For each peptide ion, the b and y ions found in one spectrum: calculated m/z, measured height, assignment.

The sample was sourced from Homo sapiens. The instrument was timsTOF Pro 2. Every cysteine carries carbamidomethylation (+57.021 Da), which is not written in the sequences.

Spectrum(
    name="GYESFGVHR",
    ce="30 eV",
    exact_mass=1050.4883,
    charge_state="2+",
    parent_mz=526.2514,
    moz=[702.368, 411.246, 615.336, 312.178, 831.411, 468.268, 877.384],
    rel=[999, 807, 384, 359, 359, 295, 166],
    label=["y6", "y3", "y5", "y2", "y7", "y4", "b8"]
)

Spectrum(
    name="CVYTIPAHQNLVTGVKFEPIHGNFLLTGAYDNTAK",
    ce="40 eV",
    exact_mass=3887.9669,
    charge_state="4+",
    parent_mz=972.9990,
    moz=[782.368, 423.170, 839.389, 260.106, 1203.125, 433.241, 965.006, 1231.636, 734.354, 1029.527, 1166.605, 637.301, 940.437, 980.992, 524.217, 1247.142, 356.169, 1053.521, 1554.773, 649.322, 711.331, 1396.704],
    rel=[999, 963, 874, 856, 839, 803, 803, 767, 696, 678, 589, 518, 482, 428, 392, 392, 196, 196, 196, 178, 178, 178],
    label=["y7", "b3", "y8", "b2", "b21++", "y4", "b17++", "b22++", "b6", "b18++", "y11", "b5", "y9", "y18++", "b4", "y23++", "y6++", "y10", "b14", "b11++", "y6", "b12"]
)

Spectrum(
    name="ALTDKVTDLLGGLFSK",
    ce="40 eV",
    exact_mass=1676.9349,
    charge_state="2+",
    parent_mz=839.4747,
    moz=[551.319, 628.366, 381.213, 1277.746, 721.424, 1050.583, 1149.651, 608.340, 494.297, 957.525, 844.441, 949.535, 1392.773, 1127.631, 834.508, 1297.736, 401.203, 529.298, 1493.821, 286.176, 1184.652, 729.414, 1444.805, 234.145, 1531.837, 1070.609],
    rel=[999, 978, 747, 747, 694, 662, 662, 620, 599, 526, 484, 463, 463, 442, 431, 431, 410, 410, 358, 294, 252, 242, 242, 137, 116, 105],
    label=["y5", "b6", "y3", "y12", "y7", "y10", "y11", "y6", "y4", "b9", "b8", "y9", "y13", "b11", "y8", "b13", "b4", "b5", "y14", "b3", "b12", "b7", "b14", "y2", "b15", "b10"]
)

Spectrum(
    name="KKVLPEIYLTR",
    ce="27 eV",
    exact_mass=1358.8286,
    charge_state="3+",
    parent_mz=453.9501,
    moz=[552.314, 389.251, 469.350, 356.266, 552.327, 808.529, 276.167, 695.445, 665.398, 891.493],
    rel=[999, 375, 375, 250, 151, 145, 85, 85, 79, 66],
    label=["y4", "y3", "b4", "b3", "y9++", "b7", "y2", "b6", "y5", "y7"]
)

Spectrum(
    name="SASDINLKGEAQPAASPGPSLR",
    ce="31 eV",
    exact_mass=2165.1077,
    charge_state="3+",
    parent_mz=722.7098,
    moz=[701.346, 357.201, 784.431, 770.884, 476.764, 1086.543, 626.362, 607.804, 713.394, 361.135, 1015.505, 472.288, 855.468, 474.219, 952.521, 961.010],
    rel=[999, 754, 652, 571, 540, 540, 530, 489, 408, 306, 275, 214, 204, 112, 102, 102],
    label=["b7", "y7++", "y8", "b16++", "y10++", "b11", "y6", "b12++", "y7", "b4", "b10", "y4", "y9", "b5", "y10", "y19++"]
)

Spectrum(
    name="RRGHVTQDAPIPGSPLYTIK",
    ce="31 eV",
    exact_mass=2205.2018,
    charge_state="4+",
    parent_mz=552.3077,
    moz=[475.749, 511.268, 559.794, 439.753, 606.358, 488.279, 418.236, 616.336, 367.726, 637.392, 707.406, 354.207, 593.348, 878.498, 734.445, 361.245, 524.308, 821.477, 975.551],
    rel=[999, 470, 348, 282, 280, 240, 186, 165, 115, 99, 63, 59, 56, 52, 49, 26, 26, 24, 24],
    label=["b8++", "b9++", "b10++", "y8++", "b5", "y9++", "b7++", "b11++", "y6++", "y5", "b6", "b6++", "y11++", "y8", "y6", "y3", "y4", "y7", "y9"]
)